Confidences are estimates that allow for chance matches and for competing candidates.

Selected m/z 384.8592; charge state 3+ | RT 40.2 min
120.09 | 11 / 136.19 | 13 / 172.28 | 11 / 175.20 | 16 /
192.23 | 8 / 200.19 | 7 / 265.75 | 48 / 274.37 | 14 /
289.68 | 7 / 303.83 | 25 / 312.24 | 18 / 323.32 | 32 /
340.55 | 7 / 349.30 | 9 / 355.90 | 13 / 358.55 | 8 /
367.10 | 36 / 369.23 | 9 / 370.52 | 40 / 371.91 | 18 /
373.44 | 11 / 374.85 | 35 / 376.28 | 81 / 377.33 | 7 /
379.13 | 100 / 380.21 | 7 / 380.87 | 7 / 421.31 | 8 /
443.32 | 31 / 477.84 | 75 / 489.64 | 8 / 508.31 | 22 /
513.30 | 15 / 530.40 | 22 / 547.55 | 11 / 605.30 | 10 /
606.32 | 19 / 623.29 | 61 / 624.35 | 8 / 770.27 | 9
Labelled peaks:
- Imm-F, 120.09
- Imm-Y, 136.19
- y1, 175.20
- y3^2, 192.23
- y4^2, 265.75
- y2, 312.24
- y5^2, 323.32
- y6-18^2, 371.91
- precursor-18^3, 379.13
- y6^2, 380.87
- b5^2, 421.31
- b6^2, 489.64
- b2, 508.31
- y4-17, 513.30
- y4, 530.40
- b3-18, 605.30
- b3-17, 606.32
- b3, 623.29
- b3 M+1, 624.35
- b4, 770.27
First choice: [TMT6plex]-YDN[Deamidated]FAHR
Estimated confidence: 99%
Competing matches: none
PTMs: a TMT 6/10/11-plex tag on the N-terminus and deamidation on N3
Elemental formula: C49[13C]4H74N13[15N]O15
Mass error: -0.4 ppm
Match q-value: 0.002
Observed mass: 1151.556 Da
Order not fixed by the main ion series: none

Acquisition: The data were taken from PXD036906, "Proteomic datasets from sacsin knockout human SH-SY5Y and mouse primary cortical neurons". Sample source (organism): Mus musculus. Digested with trypsin. The technique used to fragment the peptides was CID. MS2 resolution: low (0.5 m/z tolerance).